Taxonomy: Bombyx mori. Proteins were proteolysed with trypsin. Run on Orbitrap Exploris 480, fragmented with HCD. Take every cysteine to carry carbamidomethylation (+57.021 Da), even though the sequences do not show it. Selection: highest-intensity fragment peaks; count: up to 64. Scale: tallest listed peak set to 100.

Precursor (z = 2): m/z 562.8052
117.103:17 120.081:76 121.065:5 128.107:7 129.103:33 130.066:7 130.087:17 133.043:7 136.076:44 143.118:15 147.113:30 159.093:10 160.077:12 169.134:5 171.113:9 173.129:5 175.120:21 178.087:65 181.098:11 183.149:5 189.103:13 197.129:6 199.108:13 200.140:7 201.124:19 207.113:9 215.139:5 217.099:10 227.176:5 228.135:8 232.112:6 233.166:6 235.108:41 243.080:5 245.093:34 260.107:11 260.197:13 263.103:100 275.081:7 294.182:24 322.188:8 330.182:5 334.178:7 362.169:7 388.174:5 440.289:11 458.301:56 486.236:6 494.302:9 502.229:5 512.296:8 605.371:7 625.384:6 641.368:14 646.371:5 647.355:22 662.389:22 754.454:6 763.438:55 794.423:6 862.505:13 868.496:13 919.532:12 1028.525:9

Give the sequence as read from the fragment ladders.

In neutral form, the 2+ precursor at m/z 562.8052 has a mass of 1123.596 Da.

Reading the y ions from the C-terminus, with water plus a proton (19.018) as the start:
y1 147.113: +128.095 = K
y2 260.197: +113.084 = L/I
y4 458.301: +198.104 = possibly P + T (order not shown)
y5 605.371: +147.070 = F
y6 662.389: +57.018 = G
y7 763.438: +101.049 = T
y8 862.505: +99.067 = V
y9 919.532: +57.027 = G
Interval from the last y ion to the full peptide (MH+): 205.07 = Y with the terminal +42.01

Series: b; read from: N-terminus; start: a proton (1.007):
b2 263.103: +262.096 = possibly D + F, or M + M (order not shown)
b3 362.169: +99.066 = V

From these steps alone: [Acetyl]-YGVTGF(198.104 Da)LK. L is written for L/I.

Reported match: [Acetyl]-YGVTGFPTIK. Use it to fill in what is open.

The gap of 198.104 is PT, calculated 198.100.
Calculated mass 1123.591 Da; observed 1123.596 Da.

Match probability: 85%
Identified fragments: imm. F = 120.081; y1-H2O = 129.103; y1-NH3 = 130.087; imm. Y = 136.076; y1 = 147.113; internal PT-CO = 171.113; internal VT-CO = 173.129; a1 = 178.087; internal PT-H2O = 181.098; internal TI-H2O = 197.129; internal PT = 199.108; internal VT = 201.124; internal TI = 215.139; a2 = 235.108; b2-H2O = 245.093; y2 = 260.197; b2 = 263.103; y5-H2O++ = 294.182; a3 = 334.178; b3 = 362.169; y4-H2O = 440.289; y4 = 458.301; b5-H2O = 502.229; y5 = 605.371; y6 = 662.389; y7 = 763.438; y8 = 862.505; y9 = 919.532